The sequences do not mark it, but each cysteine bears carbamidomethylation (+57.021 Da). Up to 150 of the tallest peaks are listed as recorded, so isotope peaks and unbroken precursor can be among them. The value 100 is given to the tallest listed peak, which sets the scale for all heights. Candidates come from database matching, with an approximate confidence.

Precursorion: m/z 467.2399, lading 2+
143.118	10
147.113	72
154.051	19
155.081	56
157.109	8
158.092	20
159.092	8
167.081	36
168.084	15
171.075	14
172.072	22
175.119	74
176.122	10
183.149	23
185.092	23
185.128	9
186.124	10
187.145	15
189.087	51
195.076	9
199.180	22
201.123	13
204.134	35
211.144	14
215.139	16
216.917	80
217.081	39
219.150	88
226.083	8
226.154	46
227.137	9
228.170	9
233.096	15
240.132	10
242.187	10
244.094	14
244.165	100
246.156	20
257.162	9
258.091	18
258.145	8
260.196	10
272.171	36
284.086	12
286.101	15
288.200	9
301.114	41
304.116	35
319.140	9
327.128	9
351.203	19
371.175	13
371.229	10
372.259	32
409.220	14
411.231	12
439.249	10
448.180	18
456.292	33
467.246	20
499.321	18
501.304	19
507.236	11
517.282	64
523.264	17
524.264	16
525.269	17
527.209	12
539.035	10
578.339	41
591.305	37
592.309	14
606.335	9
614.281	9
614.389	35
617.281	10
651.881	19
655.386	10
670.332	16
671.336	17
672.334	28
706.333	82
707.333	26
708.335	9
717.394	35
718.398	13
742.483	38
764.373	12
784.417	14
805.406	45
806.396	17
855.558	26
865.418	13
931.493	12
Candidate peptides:
- SESLPCIK	95%
PTMs: only the fixed ones
Molecular formula: C39H68N10O14S
Error: +1.6 ppm
Explained intensity: 16%
Bonds covered: 5 of 7
Taxon: Bos taurus
Precursor neutral mass: 932.465 Da
Peak annotations:
147.11	y1
517.28	y4
189.09	a2
217.08	b2
304.12	b3
717.39	y6
286.10	b3-H2O
718.40	y6 isotope
242.19	y2-H2O
260.20	y2

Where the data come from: Taxonomy: Bos taurus. Recorded for this sample: material: anterior pituitary; time: 21 weeks of age. The sample was digested using trypsin. Data were collected with HCD fragmentation on Q Exactive HF.